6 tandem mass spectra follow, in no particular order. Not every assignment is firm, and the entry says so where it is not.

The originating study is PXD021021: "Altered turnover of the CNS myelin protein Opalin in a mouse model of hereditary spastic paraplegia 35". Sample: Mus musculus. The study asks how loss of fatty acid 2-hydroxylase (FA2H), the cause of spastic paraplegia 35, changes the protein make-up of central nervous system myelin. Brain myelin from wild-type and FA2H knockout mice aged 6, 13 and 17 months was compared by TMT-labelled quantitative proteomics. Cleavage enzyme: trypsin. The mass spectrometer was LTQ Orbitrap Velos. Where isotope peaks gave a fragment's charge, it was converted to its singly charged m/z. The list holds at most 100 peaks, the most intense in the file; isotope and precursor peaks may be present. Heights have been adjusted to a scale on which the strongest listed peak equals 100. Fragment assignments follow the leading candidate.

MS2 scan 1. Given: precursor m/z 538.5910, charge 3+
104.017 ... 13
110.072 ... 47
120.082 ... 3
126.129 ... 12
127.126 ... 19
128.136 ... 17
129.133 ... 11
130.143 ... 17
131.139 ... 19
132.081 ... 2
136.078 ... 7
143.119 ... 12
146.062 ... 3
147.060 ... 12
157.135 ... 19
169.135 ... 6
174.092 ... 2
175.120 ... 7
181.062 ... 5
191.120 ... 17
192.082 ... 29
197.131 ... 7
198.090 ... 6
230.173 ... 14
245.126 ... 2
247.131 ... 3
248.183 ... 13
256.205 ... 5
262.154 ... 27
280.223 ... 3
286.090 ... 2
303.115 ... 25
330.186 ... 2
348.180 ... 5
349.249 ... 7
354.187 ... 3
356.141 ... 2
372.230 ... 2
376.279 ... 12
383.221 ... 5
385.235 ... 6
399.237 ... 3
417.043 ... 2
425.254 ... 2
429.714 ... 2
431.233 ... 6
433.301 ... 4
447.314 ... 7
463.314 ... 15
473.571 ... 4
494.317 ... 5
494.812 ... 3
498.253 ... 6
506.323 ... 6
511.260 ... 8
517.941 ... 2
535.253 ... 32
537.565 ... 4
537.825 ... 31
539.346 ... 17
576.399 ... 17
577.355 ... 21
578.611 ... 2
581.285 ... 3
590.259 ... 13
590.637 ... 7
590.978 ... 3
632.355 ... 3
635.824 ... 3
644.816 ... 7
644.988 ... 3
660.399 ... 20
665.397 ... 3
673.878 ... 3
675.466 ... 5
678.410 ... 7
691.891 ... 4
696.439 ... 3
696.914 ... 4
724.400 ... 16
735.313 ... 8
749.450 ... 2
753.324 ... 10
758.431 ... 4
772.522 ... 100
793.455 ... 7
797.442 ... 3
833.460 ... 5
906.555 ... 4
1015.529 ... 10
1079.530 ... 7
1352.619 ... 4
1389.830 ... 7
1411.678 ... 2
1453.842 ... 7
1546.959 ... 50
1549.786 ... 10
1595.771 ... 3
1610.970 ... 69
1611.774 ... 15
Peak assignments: y1 = 175.120, y2 = 262.154, y5 = 535.253, y6 = 753.324, b2 = 506.323, b3 = 577.355, b4 = 724.400, b5 2+ = 431.233, b6 = 1079.530, b9 = 1352.619, y2-NH3 = 245.126, y6-H2O = 735.313, b4-CH4SO = 660.399, b6-CH4SO = 1015.529, AM(ox)H internal = 356.141, H immonium = 110.072, Y immonium = 136.078, whole tag = 230.173, reporter ion = 126.129, reporter ion = 127.126, reporter ion = 128.136, reporter ion = 129.133, reporter ion = 130.143, reporter ion = 131.139
Rank 1: (tmt)-IYAM(ox)HW(diox)GTDSR
Assignment confidence: fairly high, 90%
Mods: a TMT 6/10/11-plex tag on the N-terminus, oxidation on M4 and dioxidation on W6; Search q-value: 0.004; Precursor neutral mass: 1612.751 Da

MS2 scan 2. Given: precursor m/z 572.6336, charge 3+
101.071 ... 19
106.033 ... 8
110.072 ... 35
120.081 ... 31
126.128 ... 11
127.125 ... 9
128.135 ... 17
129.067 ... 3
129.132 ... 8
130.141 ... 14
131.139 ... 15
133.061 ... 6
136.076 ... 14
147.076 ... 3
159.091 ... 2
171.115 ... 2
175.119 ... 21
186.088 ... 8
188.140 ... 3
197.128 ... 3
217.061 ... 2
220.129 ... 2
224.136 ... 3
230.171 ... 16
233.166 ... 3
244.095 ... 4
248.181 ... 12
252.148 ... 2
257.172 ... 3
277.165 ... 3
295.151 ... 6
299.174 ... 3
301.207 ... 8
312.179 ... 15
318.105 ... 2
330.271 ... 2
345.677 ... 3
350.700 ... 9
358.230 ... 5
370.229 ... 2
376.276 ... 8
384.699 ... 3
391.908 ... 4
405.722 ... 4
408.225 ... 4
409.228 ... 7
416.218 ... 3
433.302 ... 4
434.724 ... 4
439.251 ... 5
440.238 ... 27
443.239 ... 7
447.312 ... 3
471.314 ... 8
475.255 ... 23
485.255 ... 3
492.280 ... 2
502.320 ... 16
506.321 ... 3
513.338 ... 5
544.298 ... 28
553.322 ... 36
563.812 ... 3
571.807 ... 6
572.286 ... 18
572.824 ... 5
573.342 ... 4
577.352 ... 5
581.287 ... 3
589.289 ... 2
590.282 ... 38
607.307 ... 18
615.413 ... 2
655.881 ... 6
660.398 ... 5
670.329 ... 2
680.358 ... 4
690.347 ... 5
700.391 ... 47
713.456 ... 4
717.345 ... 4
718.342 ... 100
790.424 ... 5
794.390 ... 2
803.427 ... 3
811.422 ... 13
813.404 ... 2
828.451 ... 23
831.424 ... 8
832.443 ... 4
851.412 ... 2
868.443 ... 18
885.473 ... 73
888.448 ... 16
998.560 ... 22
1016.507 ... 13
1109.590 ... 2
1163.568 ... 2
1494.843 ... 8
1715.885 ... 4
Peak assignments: y1 = 175.119, y2 = 312.179, y3 = 440.238, y4 = 553.322, y4 2+ = 277.165, y5 = 700.391, y5 2+ = 350.700, y6 = 828.451, y7 = 885.473, y7 2+ = 443.239, y8 = 998.560, y9 2+ = 563.812, b1 = 301.207, b2 = 475.255, b3 = 590.282, b4 = 718.342, b5 = 831.424, b6 = 888.448, b7 = 1016.507, b8 = 1163.568, y2-NH3 = 295.151, y6-NH3 = 811.422, y7-NH3 = 868.443, y7-NH3 2+ = 434.724, y9-NH3 = 1109.590, a4 = 690.347, a5 = 803.427, p = 1715.885, LG internal = 171.115, GQ internal = 186.088, N(deam)Q internal = 244.095, QLG internal = 299.174, Q immonium = 101.071, H immonium = 110.072, F immonium = 120.081, whole tag = 230.171, reporter ion = 126.128, reporter ion = 127.125, reporter ion = 128.135, reporter ion = 129.132, reporter ion = 130.141, reporter ion = 131.139
Rank 1: (tmt)-AC(pam)N(deam)QLGQFLQHR
Assignment confidence: high, 99%
Mods: a TMT 6/10/11-plex tag on the N-terminus, propionamide on C2 and deamidation on N3; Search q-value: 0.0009; Precursor neutral mass: 1714.879 Da

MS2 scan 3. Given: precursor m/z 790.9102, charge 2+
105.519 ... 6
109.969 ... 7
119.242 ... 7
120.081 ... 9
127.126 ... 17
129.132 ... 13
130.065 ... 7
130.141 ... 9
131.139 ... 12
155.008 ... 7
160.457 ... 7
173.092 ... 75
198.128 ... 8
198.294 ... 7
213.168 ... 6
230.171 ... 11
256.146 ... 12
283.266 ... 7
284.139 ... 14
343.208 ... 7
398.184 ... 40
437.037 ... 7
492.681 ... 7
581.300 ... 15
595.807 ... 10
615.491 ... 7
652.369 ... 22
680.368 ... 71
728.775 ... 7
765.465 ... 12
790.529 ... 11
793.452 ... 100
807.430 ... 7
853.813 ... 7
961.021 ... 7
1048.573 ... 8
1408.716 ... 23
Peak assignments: y2 = 173.092, b3 = 581.300, b4 = 680.368, b5 = 793.452, b10 = 1408.716, a4 = 652.369, PW-CO internal = 256.146, PW internal = 284.139, PWN internal = 398.184, F immonium = 120.081, whole tag = 230.171, reporter ion = 127.126, reporter ion = 129.132, reporter ion = 130.141, reporter ion = 131.139
Rank 1: (tmt)-MYGVLPWNAFPG
Assignment confidence: medium, 70%
Other candidates: other (very low, 30%)
Precursor neutral mass: 1579.806 Da

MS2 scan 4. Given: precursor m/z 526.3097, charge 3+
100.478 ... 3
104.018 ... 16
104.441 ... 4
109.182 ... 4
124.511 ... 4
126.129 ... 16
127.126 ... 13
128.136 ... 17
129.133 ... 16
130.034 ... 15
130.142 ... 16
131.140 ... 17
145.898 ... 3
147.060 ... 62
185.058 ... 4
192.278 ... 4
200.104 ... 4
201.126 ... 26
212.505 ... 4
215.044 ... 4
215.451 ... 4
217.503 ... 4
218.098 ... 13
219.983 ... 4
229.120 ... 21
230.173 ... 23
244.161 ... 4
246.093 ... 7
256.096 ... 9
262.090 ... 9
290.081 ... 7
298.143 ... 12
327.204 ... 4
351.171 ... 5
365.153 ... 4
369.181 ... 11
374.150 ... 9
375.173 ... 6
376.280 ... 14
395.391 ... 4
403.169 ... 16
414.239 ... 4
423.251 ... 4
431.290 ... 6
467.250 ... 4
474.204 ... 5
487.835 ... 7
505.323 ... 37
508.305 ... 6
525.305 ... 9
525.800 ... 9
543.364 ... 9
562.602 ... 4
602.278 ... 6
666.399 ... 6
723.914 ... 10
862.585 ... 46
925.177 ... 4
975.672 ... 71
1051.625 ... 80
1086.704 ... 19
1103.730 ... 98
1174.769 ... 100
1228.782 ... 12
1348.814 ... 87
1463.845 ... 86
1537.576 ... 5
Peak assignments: y1 = 376.280, y2 = 505.323, y3 = 862.585, y4 = 975.672, y5 = 1103.730, y6 = 1174.769, y7 = 1348.814, y8 = 1463.845, b2 = 229.120, b3 = 403.169, b4 = 474.204, y2-H2O 2+ = 244.161, y5-NH3 = 1086.704, y5-H2O 2+ = 543.364, y7-NH3 2+ = 666.399, y8-NH3 2+ = 723.914, a2 = 201.126, a3 = 375.173, AQ internal = 200.104, C(pam)A-CO internal = 218.098, C(pam)A internal = 246.093, C(pam)AQ internal = 374.150, whole tag = 230.173, reporter ion = 126.129, reporter ion = 127.126, reporter ion = 128.136, reporter ion = 129.133, reporter ion = 130.142, reporter ion = 131.140
Rank 1: LDC(pam)AQLK(tmt)EK(tmt)
Assignment confidence: high, 99%
Mods: propionamide on C3, a TMT 6/10/11-plex tag on K7 and a TMT 6/10/11-plex tag on K9; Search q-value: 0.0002; Precursor neutral mass: 1575.907 Da

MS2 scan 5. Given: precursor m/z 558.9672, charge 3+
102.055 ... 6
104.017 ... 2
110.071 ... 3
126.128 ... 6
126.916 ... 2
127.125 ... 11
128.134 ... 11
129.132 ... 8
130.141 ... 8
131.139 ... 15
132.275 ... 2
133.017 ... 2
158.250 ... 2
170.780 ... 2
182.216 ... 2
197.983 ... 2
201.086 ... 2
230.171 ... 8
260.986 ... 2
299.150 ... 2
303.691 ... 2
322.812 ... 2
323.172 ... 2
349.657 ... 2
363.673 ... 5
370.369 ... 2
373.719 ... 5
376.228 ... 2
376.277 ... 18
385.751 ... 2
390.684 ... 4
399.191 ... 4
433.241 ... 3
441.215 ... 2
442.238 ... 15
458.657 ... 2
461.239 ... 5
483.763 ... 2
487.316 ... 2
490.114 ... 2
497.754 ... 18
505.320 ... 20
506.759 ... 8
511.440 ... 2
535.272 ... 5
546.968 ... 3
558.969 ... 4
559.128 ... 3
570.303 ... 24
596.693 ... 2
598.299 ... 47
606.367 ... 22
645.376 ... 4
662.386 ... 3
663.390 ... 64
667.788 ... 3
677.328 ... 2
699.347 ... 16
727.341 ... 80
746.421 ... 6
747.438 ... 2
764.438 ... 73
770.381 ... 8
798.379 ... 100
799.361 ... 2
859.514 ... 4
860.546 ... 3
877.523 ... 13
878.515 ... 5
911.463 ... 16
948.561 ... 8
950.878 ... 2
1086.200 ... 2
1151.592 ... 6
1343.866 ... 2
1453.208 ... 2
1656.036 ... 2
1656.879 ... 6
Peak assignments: y1 = 376.277, y2 = 505.320, y3 = 606.367, y3 2+ = 303.691, y4 = 663.390, y5 = 764.438, y6 = 877.523, y7 = 948.561, b2 = 461.239, b3 = 598.299, b4 = 727.341, b5 = 798.379, b6 = 911.463, b7 2+ = 506.759, b8 2+ = 535.272, y4-H2O = 645.376, y5-H2O = 746.421, y5-H2O 2+ = 373.719, y6-H2O = 859.514, b5-H2O 2+ = 390.684, b7-H2O 2+ = 497.754, a2 = 433.241, a3 = 570.303, a4 = 699.347, a5 = 770.381, p 3+ = 558.969, EA internal = 201.086, E immonium = 102.055, H immonium = 110.071, whole tag = 230.171, reporter ion = 126.128, reporter ion = 127.125, reporter ion = 128.134, reporter ion = 129.132, reporter ion = 130.141, reporter ion = 131.139
Rank 1: (tmt)-C(pam)GHEALTGTEK(tmt)
Assignment confidence: high, 99%
Mods: a TMT 6/10/11-plex tag on the N-terminus, propionamide on C1 and a TMT 6/10/11-plex tag on K11; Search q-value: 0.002; Precursor neutral mass: 1673.880 Da

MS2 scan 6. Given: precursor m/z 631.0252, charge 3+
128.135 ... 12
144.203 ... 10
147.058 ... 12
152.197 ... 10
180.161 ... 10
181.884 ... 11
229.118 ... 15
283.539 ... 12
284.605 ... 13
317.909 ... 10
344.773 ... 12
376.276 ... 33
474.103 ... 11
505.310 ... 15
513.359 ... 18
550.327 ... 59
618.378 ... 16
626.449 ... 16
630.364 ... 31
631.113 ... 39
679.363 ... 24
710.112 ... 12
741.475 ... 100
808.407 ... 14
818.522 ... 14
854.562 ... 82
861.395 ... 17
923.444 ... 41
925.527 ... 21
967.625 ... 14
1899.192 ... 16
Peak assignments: y1 = 376.276, y2 = 550.327, y3 = 679.363, y4 = 808.407, y5 = 923.444, b3 = 513.359, b4 = 626.449, b5 = 741.475, b6 = 854.562, b7 = 967.625, LD internal = 229.118, reporter ion = 128.135
Rank 1: (tmt)-LGILDLLDEEC(pam)K(tmt) selected as M+1
Assignment confidence: high, 99%
Mods: a TMT 6/10/11-plex tag on the N-terminus, propionamide on C11 and a TMT 6/10/11-plex tag on K12; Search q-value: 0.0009; Precursor neutral mass: 1890.054 Da (M+1 peak)